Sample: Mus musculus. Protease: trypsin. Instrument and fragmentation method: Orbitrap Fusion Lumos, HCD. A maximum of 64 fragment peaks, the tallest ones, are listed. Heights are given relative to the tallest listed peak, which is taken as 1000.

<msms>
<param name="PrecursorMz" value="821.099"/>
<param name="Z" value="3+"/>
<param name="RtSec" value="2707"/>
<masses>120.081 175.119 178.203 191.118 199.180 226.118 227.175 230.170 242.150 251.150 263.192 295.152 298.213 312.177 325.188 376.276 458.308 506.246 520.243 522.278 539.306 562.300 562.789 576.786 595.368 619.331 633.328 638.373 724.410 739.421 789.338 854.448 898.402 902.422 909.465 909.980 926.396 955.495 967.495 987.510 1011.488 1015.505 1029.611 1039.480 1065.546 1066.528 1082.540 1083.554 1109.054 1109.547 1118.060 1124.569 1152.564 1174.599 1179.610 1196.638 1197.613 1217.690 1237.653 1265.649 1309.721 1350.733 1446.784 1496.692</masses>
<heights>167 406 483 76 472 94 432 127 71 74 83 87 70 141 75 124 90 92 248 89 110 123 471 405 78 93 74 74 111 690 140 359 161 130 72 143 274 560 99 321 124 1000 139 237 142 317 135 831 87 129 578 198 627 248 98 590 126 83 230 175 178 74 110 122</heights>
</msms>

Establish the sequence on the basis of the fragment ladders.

A precursor at m/z 821.099 with charge 3+ means a neutral mass of 2460.275 Da.

For the y series, read from the C-terminus and start from water plus a proton (19.018):
y1 175.119: +156.101 = R
y2 312.177: +137.058 = H
y4 539.306: +227.129 = possibly A + R, or L/I + N, or Q + V (order not shown)
y5 638.373: +99.067 = V
y6 739.421: +101.048 = T
y7 854.448: +115.027 = D
y8 955.495: +101.047 = T
y9 1083.554: +128.059 = Q
y10 1196.638: +113.084 = L/I
y11 1309.721: +113.083 = L/I
y12 1446.784: +137.063 = H
Subtracting the last y ion from MH+: 1014.50 = residues not identified by this step

b ions read from the N-terminal end; the starting point is a proton (1.007):
b2 227.175: +226.168 = maybe L/I + L/I
b3 298.213: +71.038 = A
b(n) 1015.505: +717.292 = residues not identified by this step
b(n) 1152.564: +137.059 = H
b(n) 1265.649: +113.085 = L/I

Sequence with mass gaps: (226.168 Da)A(717.292 Da)HLLQTDTV(227.129 Da)HR. L is written for L/I.

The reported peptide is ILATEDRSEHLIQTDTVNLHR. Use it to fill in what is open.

The gap of 226.168 is IL, calculated 226.168.
The gap of 717.292 is TEDRSE, calculated 717.293.
The gap of 227.129 is NL, calculated 227.127.
Whole peptide: calculated 2460.272 Da, measured 2460.275.

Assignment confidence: 0.99
Peak annotations: 175.119: y1 | 199.180: a2 | 227.175: b2 | 242.150: int IQ | 251.150: int HL | 295.152: y2-NH3 | 298.213: b3 | 312.177: y2 | 522.278: y4-NH3 | 539.306: y4 | 576.786: b10++ | 633.328: b11++ | 638.373: y5 | 739.421: y6 | 854.448: y7 | 909.980: y15++ | 955.495: y8 | 967.495: y16++ | 987.510: a9 | 1015.505: b9 | 1065.546: y9-H2O | 1066.528: y9-NH3 | 1082.540: y18++ | 1083.554: y9 | 1109.054: y19-H2O++ | 1109.547: y19-NH3++ | 1118.060: y19++ | 1124.569: a10 | 1152.564: b10 | 1174.599: y20++ | 1179.610: y10-NH3 | 1196.638: y10 | 1237.653: a11 | 1265.649: b11 | 1309.721: y11 | 1446.784: y12